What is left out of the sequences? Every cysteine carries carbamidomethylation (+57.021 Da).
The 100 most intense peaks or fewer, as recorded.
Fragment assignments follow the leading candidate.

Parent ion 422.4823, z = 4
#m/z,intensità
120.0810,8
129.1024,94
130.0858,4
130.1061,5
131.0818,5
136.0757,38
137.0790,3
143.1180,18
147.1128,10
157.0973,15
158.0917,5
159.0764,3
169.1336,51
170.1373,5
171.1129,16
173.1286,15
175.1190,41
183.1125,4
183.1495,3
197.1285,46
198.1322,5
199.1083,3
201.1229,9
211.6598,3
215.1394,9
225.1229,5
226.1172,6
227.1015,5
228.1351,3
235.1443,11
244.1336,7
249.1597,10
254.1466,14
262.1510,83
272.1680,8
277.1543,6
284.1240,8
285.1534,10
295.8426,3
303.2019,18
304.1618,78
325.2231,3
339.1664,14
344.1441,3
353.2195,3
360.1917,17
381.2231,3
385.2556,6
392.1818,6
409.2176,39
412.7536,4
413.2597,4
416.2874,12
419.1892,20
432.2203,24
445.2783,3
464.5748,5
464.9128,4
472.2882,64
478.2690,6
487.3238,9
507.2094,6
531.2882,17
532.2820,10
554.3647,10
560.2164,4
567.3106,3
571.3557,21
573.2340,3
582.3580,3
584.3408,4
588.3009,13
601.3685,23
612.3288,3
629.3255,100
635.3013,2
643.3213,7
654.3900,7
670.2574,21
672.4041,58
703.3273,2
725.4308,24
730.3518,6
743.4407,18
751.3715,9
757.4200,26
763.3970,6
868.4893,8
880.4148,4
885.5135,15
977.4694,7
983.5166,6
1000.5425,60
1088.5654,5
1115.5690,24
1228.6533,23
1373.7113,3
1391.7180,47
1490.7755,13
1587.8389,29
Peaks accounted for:
175.1190  y1
304.1618  y2
419.1892  y3
629.3255  y5
757.4200  y6
885.5135  y7
295.8426  y7+++
1000.5425  y8
1115.5690  y9
1228.6533  y10
1391.7180  y11
464.5748  y11+++
1490.7755  y12
1587.8389  y13
197.1285  b2
158.0917  y1-NH3
868.4893  y7-NH3
983.5166  y8-NH3
1373.7113  y11-H2O
169.1336  a2
249.1597  internal-YL-CO
277.1543  internal-YL
344.1441  internal-LDD
360.1917  internal-PVY
392.1818  internal-YLD
507.2094  internal-YLDD
588.3009  internal-PVYLD
703.3273  internal-PVYLDD
136.0757  imm Y
137.0790  imm Y iso1
170.1373  a2 iso1
198.1322  b2 iso1
464.9128  y11+++ iso1
Suggested sequence: VPVYLDDKKPIDER, near certain, 99%
Molecular formula: C76H123N19O24
Precursor mass error: +0.7 ppm
Matched intensity: 45%
Bonds covered: 12 of 13
Neutral mass: 1685.900 Da
Residues whose order the peaks leave open: P10-I11

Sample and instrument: Sample: Flavobacterium johnsoniae. The study asks which PorP/SprF-like shuttle proteins recognize Type B C-terminal domains (CTDs) of type IX secretion substrates in Flavobacterium johnsoniae. Strains producing sfGFP fused to various CTDs, or periplasmic sfGFP as a control, were cross-linked and anti-GFP pull-downs were analysed by label-free quantitative proteomics, with three biological replicates each injected three times. Sample details: strain: CJ1827 (streptomycin-resistant derivative of ATCC 17061); material: cell lysate; medium: Casitone Yeast Extract (CYE); extract: anti-GFP co-immunoprecipitation after DSSO cross-linking. Protease used: trypsin. Recorded on Q Exactive Plus. The peak lists were processed by MaxQuant, which moves fragments of known charge to their 1+ m/z.